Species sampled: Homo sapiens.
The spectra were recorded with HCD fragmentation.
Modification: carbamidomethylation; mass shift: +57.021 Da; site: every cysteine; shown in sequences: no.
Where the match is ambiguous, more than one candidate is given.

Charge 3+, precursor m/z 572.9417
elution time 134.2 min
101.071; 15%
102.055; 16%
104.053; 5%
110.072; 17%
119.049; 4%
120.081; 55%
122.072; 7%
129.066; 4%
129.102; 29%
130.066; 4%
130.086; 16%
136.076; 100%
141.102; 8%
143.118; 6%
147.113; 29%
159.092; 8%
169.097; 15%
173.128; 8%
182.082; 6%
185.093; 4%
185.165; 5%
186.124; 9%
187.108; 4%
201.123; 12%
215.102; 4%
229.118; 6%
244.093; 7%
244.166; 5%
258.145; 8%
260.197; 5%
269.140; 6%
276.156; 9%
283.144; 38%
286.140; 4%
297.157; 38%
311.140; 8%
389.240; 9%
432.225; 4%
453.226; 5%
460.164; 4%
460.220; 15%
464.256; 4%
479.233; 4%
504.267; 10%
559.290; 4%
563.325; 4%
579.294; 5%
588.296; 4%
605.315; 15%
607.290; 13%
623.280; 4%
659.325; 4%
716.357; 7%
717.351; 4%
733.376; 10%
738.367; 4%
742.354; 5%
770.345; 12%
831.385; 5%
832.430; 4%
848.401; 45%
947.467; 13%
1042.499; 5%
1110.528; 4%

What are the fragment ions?
147.113 -> y1 +K, 276.156 -> y2 +E, 389.240 -> y3 +L, 504.267 -> y4 +D, 605.315 -> y5 +T, 733.376 -> y6 +Q, 848.401 -> y7 +D, 947.467 -> y8 +V, 1110.528 -> y9 +Y, 311.140 -> b2 +YF, 479.233 -> b4 +PA, 607.290 -> b5 +Q, 770.345 -> b6 +Y, 129.102 -> y1-H2O, 130.086 -> y1-NH3, 258.145 -> y2-H2O, 130.066 -> y2-NH3²⁺, 588.296 -> y5-NH3, 716.357 -> y6-NH3, 831.385 -> y7-NH3, 283.144 -> a2, 579.294 -> a5, 742.354 -> a6, 141.102 -> internal-PA-CO, 169.097 -> internal-PA, 187.108 -> internal-VD-CO, 201.123 -> internal-DL-CO, 215.102 -> internal-VD, 229.118 -> internal-DL, 244.093 -> internal-DQ, 297.157 -> internal-PAQ, 460.220 -> internal-PAQY, 559.290 -> internal-PAQYV, 101.071 -> immonium Q, 102.055 -> immonium E, 120.081 -> immonium F, 136.076 -> immonium Y

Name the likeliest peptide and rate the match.
YFPAQYVDQTDLEK, 99%

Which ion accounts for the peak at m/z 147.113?
m/z 147.113 is labelled y1, which refers to the last residue (K), charge 1+.

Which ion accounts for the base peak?
m/z 136.076 represents immonium Y, namely the immonium ion of tyrosine.

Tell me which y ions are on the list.
y1, y2, y3, y4, y5, y6, y7, y8 and y9.

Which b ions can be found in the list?
b2, b4, b5 and b6.